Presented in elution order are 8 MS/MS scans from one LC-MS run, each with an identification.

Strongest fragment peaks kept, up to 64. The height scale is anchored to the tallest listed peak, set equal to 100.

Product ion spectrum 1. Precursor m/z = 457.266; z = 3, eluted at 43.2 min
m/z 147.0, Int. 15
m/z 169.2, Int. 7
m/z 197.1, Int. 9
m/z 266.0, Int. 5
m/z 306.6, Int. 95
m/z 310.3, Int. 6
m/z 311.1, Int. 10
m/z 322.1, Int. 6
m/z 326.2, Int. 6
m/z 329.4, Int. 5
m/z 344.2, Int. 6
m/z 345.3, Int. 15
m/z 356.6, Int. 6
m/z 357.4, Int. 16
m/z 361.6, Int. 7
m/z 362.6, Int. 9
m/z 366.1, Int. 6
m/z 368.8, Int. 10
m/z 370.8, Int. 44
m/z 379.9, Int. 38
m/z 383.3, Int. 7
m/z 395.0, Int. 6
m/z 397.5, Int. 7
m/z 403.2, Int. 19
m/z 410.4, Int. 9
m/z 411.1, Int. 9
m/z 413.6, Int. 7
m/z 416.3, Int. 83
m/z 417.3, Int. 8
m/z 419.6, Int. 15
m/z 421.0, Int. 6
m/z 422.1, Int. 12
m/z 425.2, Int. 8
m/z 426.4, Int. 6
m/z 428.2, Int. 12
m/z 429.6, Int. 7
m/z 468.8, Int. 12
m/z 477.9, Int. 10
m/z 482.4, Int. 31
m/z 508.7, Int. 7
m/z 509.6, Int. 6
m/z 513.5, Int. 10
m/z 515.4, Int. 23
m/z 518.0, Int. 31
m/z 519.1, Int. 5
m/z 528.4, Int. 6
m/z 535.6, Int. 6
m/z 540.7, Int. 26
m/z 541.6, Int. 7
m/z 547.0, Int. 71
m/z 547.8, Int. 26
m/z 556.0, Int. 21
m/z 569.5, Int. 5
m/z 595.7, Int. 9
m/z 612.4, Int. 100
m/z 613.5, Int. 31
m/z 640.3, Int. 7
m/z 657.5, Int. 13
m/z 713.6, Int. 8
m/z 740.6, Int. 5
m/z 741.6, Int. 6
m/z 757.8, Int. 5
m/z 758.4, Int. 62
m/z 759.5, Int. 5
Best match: KKAEEATPVAAVR [high]
Assigned peaks:
m/z 306.6: y6^2
m/z 310.3: b3-H2O
m/z 329.4: b6^2
m/z 345.3: y3
m/z 357.4: y7^2
m/z 370.8: b7-H2O^2
m/z 379.9: b7^2
m/z 416.3: y4
m/z 417.3: y4 iso1
m/z 428.2: b8^2
m/z 468.8: b9-H2O^2
m/z 477.9: b9^2
m/z 513.5: b10^2
m/z 515.4: y5
m/z 612.4: y6
m/z 613.5: y6 iso1
m/z 657.5: b6
m/z 713.6: y7
m/z 758.4: b7
m/z 759.5: b7 iso1

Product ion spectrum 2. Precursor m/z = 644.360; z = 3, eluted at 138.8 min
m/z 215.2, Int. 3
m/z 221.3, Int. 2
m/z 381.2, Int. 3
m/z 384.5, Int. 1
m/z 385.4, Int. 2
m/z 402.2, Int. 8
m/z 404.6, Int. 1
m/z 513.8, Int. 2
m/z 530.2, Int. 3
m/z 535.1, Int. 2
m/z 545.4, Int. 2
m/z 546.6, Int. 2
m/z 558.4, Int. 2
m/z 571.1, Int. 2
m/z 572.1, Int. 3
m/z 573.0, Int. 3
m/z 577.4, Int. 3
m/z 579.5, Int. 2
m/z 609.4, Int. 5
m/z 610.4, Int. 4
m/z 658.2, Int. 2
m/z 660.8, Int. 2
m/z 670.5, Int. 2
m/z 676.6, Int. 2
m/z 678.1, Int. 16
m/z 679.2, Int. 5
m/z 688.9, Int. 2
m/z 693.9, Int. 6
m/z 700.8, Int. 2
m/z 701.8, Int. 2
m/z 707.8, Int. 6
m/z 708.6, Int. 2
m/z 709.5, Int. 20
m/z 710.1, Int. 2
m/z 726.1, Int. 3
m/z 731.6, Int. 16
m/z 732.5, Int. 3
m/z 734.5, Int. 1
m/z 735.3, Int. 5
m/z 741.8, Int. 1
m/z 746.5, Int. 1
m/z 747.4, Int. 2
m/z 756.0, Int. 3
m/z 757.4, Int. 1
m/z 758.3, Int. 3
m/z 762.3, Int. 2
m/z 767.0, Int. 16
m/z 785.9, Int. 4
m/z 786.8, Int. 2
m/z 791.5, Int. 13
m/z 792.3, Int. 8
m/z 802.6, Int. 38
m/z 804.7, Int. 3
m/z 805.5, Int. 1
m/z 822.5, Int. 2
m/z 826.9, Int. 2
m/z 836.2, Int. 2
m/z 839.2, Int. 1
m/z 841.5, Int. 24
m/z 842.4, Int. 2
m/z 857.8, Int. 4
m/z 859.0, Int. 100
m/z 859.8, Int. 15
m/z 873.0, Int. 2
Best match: TLLADPTYRELIEQLR [very high]
Assigned peaks:
m/z 215.2: b2
m/z 381.2: b4-H2O
m/z 693.9: b12^2
m/z 709.5: y11^2
m/z 767.0: y12^2
m/z 802.6: y13^2
m/z 822.5: b14^2
m/z 859.0: y14^2

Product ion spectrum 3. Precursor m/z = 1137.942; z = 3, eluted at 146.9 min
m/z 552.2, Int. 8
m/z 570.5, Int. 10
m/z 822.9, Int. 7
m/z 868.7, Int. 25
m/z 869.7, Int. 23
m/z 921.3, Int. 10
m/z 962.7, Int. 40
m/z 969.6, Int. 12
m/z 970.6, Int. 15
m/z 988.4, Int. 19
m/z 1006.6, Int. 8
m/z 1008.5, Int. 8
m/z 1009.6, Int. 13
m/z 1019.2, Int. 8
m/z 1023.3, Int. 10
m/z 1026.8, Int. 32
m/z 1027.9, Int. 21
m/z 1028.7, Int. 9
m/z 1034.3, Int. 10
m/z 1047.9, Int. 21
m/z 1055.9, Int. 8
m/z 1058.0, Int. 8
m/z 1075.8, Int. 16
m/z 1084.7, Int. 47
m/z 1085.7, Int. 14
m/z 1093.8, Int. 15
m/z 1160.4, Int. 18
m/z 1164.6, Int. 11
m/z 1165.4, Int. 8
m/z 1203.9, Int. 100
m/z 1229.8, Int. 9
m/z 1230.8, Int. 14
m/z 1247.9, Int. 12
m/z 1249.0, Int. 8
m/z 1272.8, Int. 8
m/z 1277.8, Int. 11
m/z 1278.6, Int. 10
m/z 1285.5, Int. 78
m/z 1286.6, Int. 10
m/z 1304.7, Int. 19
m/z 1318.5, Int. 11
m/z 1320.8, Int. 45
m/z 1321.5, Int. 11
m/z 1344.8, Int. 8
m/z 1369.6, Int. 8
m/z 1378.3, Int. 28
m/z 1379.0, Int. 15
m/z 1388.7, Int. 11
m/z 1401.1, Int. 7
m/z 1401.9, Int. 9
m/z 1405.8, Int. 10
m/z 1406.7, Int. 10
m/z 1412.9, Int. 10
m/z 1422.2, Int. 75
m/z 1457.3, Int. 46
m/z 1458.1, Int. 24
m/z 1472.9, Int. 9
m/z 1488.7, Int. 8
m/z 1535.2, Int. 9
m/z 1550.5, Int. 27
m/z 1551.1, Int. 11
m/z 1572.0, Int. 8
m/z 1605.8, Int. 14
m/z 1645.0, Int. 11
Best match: LAGAWASDAYSPQGLRPVVSTEAPPIIFATPTK [high]
Assigned peaks:
m/z 570.5: b6
m/z 822.9: b16^2
m/z 921.3: b18^2
m/z 962.7: y18^2
m/z 969.6: y9-H2O
m/z 970.6: b19^2 or y9-NH3
m/z 988.4: b10-H2O
m/z 1006.6: b10
m/z 1019.2: y19^2
m/z 1047.9: y20^2
m/z 1084.7: y10
m/z 1085.7: y10 iso1
m/z 1160.4: y22^2
m/z 1164.6: b23^2
m/z 1203.9: y23^2
m/z 1285.5: y24^2
m/z 1318.5: b13 or b26^2
m/z 1320.8: y25^2
m/z 1378.3: y26^2
m/z 1422.2: y27^2
m/z 1457.3: y28^2
m/z 1472.9: y14
m/z 1488.7: b15
m/z 1550.5: y29^2
m/z 1572.0: y15
m/z 1645.0: b16

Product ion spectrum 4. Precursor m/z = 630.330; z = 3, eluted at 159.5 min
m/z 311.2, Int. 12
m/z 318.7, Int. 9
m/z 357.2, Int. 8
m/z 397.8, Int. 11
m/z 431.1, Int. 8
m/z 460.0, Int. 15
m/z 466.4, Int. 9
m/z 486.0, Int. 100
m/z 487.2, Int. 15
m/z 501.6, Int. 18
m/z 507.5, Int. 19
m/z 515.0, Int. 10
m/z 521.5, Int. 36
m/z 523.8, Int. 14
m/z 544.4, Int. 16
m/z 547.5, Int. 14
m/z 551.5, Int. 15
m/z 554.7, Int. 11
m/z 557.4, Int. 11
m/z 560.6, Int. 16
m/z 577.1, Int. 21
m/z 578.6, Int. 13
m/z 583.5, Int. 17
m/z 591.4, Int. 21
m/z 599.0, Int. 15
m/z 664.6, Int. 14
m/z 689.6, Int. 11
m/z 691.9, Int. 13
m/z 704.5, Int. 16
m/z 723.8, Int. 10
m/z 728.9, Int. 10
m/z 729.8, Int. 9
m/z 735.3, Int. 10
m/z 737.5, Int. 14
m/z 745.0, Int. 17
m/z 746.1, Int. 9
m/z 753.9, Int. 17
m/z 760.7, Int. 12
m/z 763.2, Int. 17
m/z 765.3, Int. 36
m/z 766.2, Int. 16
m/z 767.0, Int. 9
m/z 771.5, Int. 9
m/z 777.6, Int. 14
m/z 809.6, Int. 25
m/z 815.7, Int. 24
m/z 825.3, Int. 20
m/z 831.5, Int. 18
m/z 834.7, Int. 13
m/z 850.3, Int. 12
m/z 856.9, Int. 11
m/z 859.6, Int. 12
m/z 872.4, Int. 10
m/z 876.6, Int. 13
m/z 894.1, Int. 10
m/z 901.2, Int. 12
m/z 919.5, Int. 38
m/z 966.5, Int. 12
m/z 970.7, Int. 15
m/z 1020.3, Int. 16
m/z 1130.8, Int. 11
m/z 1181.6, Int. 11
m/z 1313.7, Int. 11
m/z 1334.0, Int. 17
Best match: EMVFEVLAPLAENDAIK [very high]
Assigned peaks:
m/z 486.0: y9^2
m/z 507.5: b4
m/z 521.5: y10^2
m/z 560.6: y5
m/z 689.6: y6
m/z 691.9: y13^2
m/z 760.7: y7
m/z 765.3: y14^2
m/z 919.5: b8
m/z 970.7: y9

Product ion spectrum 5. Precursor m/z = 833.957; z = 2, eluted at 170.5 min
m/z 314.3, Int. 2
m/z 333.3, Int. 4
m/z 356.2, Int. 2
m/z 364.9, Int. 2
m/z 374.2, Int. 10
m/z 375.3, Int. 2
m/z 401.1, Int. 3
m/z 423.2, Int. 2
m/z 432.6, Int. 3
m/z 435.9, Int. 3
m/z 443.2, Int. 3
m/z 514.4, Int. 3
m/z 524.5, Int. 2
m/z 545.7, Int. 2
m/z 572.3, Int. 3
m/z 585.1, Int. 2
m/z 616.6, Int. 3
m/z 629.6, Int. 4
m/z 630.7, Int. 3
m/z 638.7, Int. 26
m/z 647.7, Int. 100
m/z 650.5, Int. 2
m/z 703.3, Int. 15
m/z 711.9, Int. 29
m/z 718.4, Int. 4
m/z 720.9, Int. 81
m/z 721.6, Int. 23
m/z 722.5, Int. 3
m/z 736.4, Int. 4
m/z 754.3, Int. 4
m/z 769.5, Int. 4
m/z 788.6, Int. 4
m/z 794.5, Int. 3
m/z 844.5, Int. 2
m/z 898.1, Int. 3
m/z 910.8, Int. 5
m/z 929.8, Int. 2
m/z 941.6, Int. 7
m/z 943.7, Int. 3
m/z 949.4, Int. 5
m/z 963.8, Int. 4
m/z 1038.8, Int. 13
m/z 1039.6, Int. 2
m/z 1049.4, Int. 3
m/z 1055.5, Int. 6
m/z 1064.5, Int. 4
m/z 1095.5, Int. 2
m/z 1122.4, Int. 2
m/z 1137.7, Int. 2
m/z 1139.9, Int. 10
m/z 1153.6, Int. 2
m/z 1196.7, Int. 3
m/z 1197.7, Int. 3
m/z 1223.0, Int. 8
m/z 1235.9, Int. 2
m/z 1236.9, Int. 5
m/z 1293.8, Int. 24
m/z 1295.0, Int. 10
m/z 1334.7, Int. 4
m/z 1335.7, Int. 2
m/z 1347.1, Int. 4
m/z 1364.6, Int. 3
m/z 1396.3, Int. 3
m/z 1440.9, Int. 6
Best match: IIFPGTGYLC[Carbamidomethyl]LVWK [very high]
Assigned peaks:
m/z 333.3: y2
m/z 374.2: b3
m/z 375.3: b3 iso1
m/z 443.2: a4
m/z 629.6: b6
m/z 638.7: y11-H2O^2
m/z 647.7: y11^2
m/z 711.9: y12-H2O^2
m/z 720.9: y12^2
m/z 1038.8: y8
m/z 1139.9: y9
m/z 1196.7: y10
m/z 1197.7: y10 iso1
m/z 1235.9: b11
m/z 1293.8: y11
m/z 1334.7: b12
m/z 1335.7: b12 iso1
m/z 1440.9: y12

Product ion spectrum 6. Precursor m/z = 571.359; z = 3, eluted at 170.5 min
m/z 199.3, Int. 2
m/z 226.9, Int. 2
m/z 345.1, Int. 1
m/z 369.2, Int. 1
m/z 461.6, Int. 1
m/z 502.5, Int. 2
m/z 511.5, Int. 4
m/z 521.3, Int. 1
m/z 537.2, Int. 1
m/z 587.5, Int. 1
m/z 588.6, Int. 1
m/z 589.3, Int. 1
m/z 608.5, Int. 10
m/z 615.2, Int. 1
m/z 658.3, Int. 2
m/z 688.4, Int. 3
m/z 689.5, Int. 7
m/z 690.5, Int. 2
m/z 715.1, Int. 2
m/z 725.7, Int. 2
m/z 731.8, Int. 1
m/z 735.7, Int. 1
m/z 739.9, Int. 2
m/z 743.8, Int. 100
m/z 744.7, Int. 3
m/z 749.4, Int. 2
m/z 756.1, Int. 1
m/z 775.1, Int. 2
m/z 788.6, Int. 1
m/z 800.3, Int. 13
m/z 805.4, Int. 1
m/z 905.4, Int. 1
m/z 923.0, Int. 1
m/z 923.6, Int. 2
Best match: LLGNVLVVVLARNFGK [high]
Assigned peaks:
m/z 608.5: y11^2
m/z 715.1: y13^2
m/z 743.8: y14^2
m/z 800.3: y15^2

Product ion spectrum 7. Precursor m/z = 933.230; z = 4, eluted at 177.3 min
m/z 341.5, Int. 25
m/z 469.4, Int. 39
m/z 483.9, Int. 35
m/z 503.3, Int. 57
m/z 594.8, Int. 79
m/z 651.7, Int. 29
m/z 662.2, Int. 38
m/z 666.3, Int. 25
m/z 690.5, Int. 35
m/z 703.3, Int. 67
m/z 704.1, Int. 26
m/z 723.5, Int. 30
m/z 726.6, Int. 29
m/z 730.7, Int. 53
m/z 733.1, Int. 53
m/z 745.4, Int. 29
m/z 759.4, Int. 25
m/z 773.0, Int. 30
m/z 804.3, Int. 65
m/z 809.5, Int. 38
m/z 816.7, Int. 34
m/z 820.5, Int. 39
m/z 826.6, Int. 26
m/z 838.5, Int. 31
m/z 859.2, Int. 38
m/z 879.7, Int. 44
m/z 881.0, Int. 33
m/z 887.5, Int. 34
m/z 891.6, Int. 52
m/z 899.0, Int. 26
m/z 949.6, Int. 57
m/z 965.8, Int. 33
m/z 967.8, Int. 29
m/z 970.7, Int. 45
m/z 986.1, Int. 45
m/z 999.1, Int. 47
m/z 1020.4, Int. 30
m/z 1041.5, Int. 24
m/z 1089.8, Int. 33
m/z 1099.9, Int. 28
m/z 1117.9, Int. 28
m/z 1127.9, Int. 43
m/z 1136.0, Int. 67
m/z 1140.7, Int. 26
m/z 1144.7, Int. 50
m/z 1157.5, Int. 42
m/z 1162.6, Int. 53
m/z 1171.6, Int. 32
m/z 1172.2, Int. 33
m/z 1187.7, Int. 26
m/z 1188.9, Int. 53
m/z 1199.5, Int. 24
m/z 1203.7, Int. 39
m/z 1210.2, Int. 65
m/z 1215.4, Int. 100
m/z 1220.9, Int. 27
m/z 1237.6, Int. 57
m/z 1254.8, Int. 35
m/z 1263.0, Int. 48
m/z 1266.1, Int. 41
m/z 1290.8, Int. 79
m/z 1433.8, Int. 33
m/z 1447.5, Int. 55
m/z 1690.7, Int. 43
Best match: EQPGNTVSAGQEDFPSVLLETAASLPSLSPLSAAAFK [high]
Assigned peaks:
m/z 651.7: y13^2
m/z 726.6: b7
m/z 804.3: y8
m/z 816.7: y17^2
m/z 881.0: y18^2
m/z 891.6: y9
m/z 1136.0: y23^2 or b22^2
m/z 1171.6: b23^2
m/z 1188.9: y12
m/z 1215.4: b24^2

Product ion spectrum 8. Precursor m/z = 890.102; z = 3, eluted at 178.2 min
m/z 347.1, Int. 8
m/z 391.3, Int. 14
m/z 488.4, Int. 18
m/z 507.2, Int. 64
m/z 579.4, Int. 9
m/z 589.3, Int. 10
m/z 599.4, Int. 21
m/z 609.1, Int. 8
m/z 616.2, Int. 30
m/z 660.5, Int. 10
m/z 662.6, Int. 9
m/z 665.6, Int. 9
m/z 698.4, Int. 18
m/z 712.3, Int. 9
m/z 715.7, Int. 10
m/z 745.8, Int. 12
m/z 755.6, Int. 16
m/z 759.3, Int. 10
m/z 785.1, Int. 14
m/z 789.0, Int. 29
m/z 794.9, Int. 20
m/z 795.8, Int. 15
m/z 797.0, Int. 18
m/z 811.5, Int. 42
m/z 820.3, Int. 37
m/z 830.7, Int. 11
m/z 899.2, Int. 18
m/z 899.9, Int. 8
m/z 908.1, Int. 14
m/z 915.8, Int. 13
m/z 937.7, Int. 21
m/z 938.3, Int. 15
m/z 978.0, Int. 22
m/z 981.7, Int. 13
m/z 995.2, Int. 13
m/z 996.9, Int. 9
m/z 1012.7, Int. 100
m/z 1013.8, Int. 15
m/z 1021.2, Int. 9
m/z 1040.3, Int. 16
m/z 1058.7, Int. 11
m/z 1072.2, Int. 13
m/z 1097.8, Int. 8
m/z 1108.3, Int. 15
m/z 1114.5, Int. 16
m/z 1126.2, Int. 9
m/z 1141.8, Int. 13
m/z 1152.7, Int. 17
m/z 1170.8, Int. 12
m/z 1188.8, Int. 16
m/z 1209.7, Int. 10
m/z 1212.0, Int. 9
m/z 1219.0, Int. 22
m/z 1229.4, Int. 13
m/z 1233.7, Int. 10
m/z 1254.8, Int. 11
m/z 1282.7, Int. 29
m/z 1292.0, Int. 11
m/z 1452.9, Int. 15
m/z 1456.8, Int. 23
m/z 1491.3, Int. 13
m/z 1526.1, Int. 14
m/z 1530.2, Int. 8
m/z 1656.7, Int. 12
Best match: DAC[Carbamidomethyl]FTSLMNTLMASLPSLVQQQGR [high]
Assigned peaks:
m/z 347.1: b3
m/z 488.4: y4
m/z 507.2: y9^2
m/z 599.4: y5-NH3
m/z 616.2: y5
m/z 698.4: y6-NH3
m/z 811.5: y7-NH3
m/z 820.3: b15-H2O^2
m/z 915.8: y8
m/z 937.7: y17^2
m/z 978.0: b18^2
m/z 1012.7: y9
m/z 1013.8: y9 iso1
m/z 1040.3: b9
m/z 1219.0: b22^2
m/z 1456.8: b13
m/z 1656.7: b15

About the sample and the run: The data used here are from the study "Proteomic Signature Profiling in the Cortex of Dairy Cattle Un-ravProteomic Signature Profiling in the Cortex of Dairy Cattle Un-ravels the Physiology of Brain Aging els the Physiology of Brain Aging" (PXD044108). The sample is from Bos taurus. The sample was digested using trypsin. Precursors were fragmented using CID; instrument: LTQ Orbitrap. The fragment scans are low resolution (about ±0.5 m/z).